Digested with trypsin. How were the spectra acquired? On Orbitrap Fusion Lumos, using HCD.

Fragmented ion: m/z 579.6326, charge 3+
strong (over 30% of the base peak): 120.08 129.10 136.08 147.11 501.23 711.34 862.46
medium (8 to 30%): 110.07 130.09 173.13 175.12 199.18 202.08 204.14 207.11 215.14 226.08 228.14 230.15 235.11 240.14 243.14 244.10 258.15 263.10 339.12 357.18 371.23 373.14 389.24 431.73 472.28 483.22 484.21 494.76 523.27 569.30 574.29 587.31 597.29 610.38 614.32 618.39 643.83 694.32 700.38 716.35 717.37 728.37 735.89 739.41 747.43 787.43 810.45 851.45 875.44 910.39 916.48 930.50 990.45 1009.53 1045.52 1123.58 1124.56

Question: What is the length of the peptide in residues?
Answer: A total of 14 residues.

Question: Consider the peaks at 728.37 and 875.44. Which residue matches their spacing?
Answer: Spacing 147.07 -> phenylalanine (F), residue mass 147.07.

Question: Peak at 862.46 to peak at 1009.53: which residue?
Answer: The residue matching the gap of 147.07 is phenylalanine (F), residue mass 147.07.

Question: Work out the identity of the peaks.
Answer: 147.11 y1; 389.24 y3; 618.39 y5; 747.43 y6; 862.46 y7; 431.73 y7^2; 1009.53 y8; 1123.58 y9; 258.15 b2; 501.23 b4; 614.32 b5; 728.37 b6; 875.44 b7; 129.10 y1-H2O; 130.09 y1-NH3; 371.23 y3-H2O; 240.14 b2-H2O; 483.22 b4-H2O; 484.21 b4-NH3; 597.29 b5-NH3; 711.34 b6-NH3; 230.15 a2; 700.38 a6; 215.14 int. EL-CO; 226.08 int. EN-H2O; 228.14 int. LN; 235.11 int. FD-CO; 243.14 int. EL; 244.10 int. EN; 263.10 int. FD; 357.18 int. NEL; 373.14 int. ENE; 472.28 int. ETKL; 120.08 imm F

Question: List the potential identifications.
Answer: KENELNFDETKLEK
Match confidence: almost certain, 99%

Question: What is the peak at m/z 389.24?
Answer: At m/z 389.24 the ion is y3, which denotes the last 3 residues (LEK), charge 1+.

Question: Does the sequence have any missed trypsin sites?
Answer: 2, C-terminal to K1 and K11.